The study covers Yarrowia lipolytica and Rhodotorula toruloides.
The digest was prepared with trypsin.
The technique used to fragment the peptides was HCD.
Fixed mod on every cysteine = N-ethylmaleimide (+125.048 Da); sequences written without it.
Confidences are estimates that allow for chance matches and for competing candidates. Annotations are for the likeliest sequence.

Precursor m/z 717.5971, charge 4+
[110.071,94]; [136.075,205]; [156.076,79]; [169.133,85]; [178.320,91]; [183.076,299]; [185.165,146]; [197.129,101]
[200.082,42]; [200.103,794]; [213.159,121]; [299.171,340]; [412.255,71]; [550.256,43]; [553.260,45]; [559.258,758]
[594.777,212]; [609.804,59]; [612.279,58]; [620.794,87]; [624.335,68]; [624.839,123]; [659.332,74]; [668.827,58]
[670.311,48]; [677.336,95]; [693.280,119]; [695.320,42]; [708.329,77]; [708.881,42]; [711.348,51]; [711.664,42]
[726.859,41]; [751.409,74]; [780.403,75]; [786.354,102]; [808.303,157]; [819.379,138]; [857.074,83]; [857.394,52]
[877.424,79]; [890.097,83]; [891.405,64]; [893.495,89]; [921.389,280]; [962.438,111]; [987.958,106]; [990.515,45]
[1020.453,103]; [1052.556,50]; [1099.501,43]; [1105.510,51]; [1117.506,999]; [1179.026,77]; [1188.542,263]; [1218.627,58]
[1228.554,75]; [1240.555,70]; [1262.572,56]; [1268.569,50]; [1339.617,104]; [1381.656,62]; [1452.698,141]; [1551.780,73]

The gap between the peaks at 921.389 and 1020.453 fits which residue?
The spacing of 99.064 matches valine (V), whose residue mass is 99.068.

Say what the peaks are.
1117.51: y9 | 200.10: b2 | 559.26: y9 2+ | 299.17: b3 | 183.08: b2-NH3 | 921.39: y7 | 1188.54: y10 | 594.78: y10 2+ | 136.08: immonium Y | 808.30: y6 | 185.17: internal VI-CO | 819.38: y22 3+ | 213.16: internal VI | 693.28: y5 | 987.96: y18 2+ | 1020.45: y8 | 786.35: y21 3+ | 197.13: internal PV | 110.07: immonium H | 169.13: internal PV-CO | 890.10: y24 3+ | 857.07: y23 3+ | 156.08: y1 | 1179.03: y21 2+ | 1228.55: y22 2+ | 412.26: b4 | 990.52: b9 | 550.26: y9-H2O 2+ | 1099.50: y9-H2O

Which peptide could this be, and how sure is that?
AQVIVMNHPGQIGNGYAPVLDCHTAH
Estimated confidence: 0.99

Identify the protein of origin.
Elongation factor 1-alpha (Rt10032_c19g6138, A0A511KP50, Rhodotorula toruloides), residues 340 to 365; number of other genes with the same peptide: 5.

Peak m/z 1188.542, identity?
The ion y10 gives the peak at m/z 1188.542; it corresponds to the last 10 residues (APVLDCHTAH), charge 1+.

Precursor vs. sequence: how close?
m/z (calc) = 717.5984; error = -1.7 ppm.

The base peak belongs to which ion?
Assignment for m/z 1117.506: y9, i.e. the last 9 residues (PVLDCHTAH), charge 1+.